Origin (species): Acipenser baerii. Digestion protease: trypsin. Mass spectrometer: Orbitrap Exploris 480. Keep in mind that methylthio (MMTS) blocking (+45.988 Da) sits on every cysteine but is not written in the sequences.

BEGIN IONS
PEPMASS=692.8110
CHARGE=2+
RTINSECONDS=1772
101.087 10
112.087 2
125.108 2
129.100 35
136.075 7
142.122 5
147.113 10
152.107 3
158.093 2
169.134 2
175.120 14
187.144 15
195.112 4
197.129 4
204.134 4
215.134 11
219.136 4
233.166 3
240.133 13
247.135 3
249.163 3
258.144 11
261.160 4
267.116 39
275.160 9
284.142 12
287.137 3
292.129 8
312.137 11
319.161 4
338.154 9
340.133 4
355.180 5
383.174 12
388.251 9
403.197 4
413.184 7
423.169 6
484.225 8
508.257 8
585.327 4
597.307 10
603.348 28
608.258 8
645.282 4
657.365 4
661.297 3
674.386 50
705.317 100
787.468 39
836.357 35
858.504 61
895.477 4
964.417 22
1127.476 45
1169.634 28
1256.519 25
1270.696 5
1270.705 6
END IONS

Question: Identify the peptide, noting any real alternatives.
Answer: KEYQMPGGCVAR
Match probability: 0.99
Not ruled out: n/a

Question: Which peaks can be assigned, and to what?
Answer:
705.317 → y7
1127.476 → y10
836.357 → y8
1256.519 → y11
964.417 → y9
175.120 → y1
240.133 → b2-H2O
258.144 → b2
608.258 → y6
136.075 → immonium Y
423.169 → internal YQM
403.197 → b3-H2O
158.093 → y1-NH3
112.087 → immonium R-NH3

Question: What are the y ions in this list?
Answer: y1, y6, y7, y8, y9, y10 and y11.

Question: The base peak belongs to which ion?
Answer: mz=705.317; ion=y7; description=the last 7 residues (PGGCVAR), charge 1+

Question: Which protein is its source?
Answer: Guanylate cyclase (EOD39_8564, A0A662YZ26, Acipenser ruthenus), residues 2607 to 2618.

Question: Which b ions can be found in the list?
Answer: b2.